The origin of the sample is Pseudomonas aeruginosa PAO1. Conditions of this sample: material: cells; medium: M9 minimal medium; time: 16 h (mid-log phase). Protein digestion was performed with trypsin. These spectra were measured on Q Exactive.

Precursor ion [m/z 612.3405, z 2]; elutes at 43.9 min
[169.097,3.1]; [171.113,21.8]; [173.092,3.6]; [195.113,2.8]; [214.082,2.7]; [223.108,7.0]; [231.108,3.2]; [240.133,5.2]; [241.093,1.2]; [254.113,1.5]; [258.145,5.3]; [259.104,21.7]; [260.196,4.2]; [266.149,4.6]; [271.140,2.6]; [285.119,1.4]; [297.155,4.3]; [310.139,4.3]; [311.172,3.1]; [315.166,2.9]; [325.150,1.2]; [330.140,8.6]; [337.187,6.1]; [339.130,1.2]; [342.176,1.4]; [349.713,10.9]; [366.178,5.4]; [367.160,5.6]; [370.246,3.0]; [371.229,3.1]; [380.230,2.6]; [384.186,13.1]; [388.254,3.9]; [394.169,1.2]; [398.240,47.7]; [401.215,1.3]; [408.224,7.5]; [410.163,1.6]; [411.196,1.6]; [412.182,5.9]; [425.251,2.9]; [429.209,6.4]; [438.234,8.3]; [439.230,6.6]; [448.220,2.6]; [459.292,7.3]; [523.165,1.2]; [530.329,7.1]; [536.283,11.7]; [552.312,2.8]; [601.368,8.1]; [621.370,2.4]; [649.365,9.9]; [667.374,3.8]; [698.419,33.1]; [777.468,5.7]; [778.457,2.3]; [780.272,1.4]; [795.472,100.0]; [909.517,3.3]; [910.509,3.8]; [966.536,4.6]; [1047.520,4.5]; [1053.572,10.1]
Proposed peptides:
- AVSGNPPAAAQIK (secure)
Mods: none
Formula: C53H90N16O17
Error: -0.4 ppm
Cleavages seen: 10 of 12
Species: Pseudomonas aeruginosa
Order taken from the database: A1-V2, I12-K13
Peaks accounted for: 260.196: y2 | 388.254: y3 | 459.292: y4 | 530.329: y5 | 601.368: y6 | 698.419: y7 | 349.713: y7++ | 795.472: y8 | 398.240: y8++ | 909.517: y9 | 966.536: y10 | 1053.572: y11 | 171.113: b2 | 258.145: b3 | 315.166: b4 | 429.209: b5 | 370.246: y3-H2O | 371.229: y3-NH3 | 240.133: b3-H2O | 297.155: b4-H2O | 411.196: b5-H2O | 412.182: b5-NH3 | 401.215: a5 | 169.097: int(PA) | 195.113: int(PP) | 241.093: int(SGN-H2O) | 259.104: int(SGN) | 266.149: int(PPA) | 271.140: int(AAQ) | 311.172: int(PAAA) | 337.187: int(PPAA) | 342.176: int(AAAQ) | 366.178: int(GNPP) | 408.224: int(PPAAA) | 439.230: int(PAAAQ) | 536.283: int(PPAAAQ) | 552.312: int(PAAAQI)